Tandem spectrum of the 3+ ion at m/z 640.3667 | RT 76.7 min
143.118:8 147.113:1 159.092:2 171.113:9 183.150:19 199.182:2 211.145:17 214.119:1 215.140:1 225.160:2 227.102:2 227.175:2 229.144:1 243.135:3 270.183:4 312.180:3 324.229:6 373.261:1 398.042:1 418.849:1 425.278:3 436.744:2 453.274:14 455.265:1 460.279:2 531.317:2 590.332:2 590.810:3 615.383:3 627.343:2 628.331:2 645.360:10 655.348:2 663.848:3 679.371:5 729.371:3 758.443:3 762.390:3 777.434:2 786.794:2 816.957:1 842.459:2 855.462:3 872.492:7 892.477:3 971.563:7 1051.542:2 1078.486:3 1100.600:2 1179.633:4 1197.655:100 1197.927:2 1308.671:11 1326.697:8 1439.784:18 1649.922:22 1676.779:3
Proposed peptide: GLVPIIEPEVNINAK(but)DK
How sure: medium
Neutral mass: 1918.078 Da
Ion assignments: 143.118: a2, 147.113: y1, 171.113: b2, 183.150: int PI-CO, 199.182: int II-CO, 211.145: int PI, 214.119: int VN, 215.140: int IE-CO, 227.102: int EP, 227.175: int II, 243.135: int IE, 270.183: b3, 324.229: int PII, 436.744: y7^2+, 453.274: int PIIE, 460.279: y3, 531.317: y4, 627.343: y5-H2O, 628.331: y5-NH3, 645.360: y5, 663.848: y11^2+, 679.371: int PIIEPE, 758.443: y6, 816.957: y14-NH3^2+, 855.462: y7-NH3, 872.492: y7, 971.563: y8, 1100.600: y9, 1179.633: y10-H2O, 1197.655: y10, 1326.697: y11, 1439.784: y12, 1649.922: y14

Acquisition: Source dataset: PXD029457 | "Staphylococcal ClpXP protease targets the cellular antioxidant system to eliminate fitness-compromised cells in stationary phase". Origin (species): Staphylococcus aureus. Proteolysis: trypsin. Mass spectrometer: Orbitrap Fusion Lumos.